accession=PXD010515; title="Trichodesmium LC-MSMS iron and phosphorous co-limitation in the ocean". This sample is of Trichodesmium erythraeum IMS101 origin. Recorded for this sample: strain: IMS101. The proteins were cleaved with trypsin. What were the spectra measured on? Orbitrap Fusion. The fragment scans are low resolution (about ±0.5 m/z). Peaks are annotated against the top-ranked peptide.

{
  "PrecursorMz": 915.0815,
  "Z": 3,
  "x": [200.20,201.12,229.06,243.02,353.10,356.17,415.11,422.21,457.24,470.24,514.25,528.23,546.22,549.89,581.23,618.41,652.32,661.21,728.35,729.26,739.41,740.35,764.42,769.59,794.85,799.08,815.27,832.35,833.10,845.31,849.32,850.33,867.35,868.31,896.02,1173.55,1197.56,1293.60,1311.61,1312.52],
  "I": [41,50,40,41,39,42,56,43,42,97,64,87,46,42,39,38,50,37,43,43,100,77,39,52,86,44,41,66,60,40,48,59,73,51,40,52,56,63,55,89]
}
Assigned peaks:
422.21,y4
652.32,y6 +TE
739.41,y7 +S
867.35,y8 +Q
1311.61,y12
849.32,y16++
229.06,b2 +VE
661.21,b6
201.12,a2
868.31,y8 isotope
Best hit: VESDTELSADNASIDTDIQSTESTSK - fairly high
Modified residues: none
Formula: C109H179N29O53
Intensity explained: 25%
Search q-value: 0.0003
Source protein: Protein GrpE (grpE, Q114R5)
Protein positions: 37-62
Species: Trichodesmium erythraeum
Observed mass: 2742.223 Da
Stretches of unproven order: V1-E2, S3-E6, L7-D10, N11-I14, D15-I18, T21-E22, S23-K26